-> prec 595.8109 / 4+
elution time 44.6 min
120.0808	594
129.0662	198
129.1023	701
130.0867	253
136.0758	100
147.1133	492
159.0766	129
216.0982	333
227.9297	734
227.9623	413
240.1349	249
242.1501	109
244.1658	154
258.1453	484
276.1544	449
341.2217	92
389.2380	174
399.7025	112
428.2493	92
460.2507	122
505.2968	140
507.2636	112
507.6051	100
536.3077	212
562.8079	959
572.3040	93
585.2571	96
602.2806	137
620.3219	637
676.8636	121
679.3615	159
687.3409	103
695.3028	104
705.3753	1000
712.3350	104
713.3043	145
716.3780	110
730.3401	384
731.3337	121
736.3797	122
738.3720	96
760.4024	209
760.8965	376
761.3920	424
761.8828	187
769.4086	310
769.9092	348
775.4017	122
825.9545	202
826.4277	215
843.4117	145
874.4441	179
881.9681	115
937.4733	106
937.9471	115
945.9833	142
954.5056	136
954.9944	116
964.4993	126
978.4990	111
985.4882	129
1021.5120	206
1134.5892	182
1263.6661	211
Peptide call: TNEKEQLQGLN(+0.98)DRFAVFIEK, 0.99
Calculated monoisotopic mass: 2379.2070 Da
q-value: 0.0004
Precursor neutral mass: 2379.214 Da
Assigned peaks: 120.0808 immonium F | 129.1023 y_1-H2O | 130.0867 y_1-NH3 | 147.1133 y_1 | 216.0982 b_2 | 242.1501 int(QL) | 258.1453 y_2-H2O | 276.1544 y_2 | 389.2380 y_3 | 505.2968 y_8 2+ | 536.3077 y_4 | 562.8079 y_9 2+ | 585.2571 b_5-NH3 | 602.2806 b_5 | 620.3219 y_10 2+ | 676.8636 y_11 2+ | 679.3615 y_17 3+ | 705.3753 y_12 2+ | 712.3350 b_6-H2O | 713.3043 b_6-NH3 | 730.3401 b_6 | 760.4024 y_19 3+ | 760.8965 y_13-NH3 2+ | 761.3920 y_13-NH3 2+ M+1 | 769.4086 y_13 2+ | 769.9092 y_13 2+ M+1 | 825.9545 y_14 2+ | 843.4117 b_7 | 945.9833 y_16-NH3 2+ | 954.5056 y_16 2+

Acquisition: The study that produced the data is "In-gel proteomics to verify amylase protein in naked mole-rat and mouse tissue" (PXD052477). Species listed for the study: Mus musculus and Heterocephalus glaber. Conditions of this sample: extract: in-gel tryptic digest. Digest: trypsin. Peptides were fragmented with HCD and the spectra were recorded on Orbitrap Exploris 480.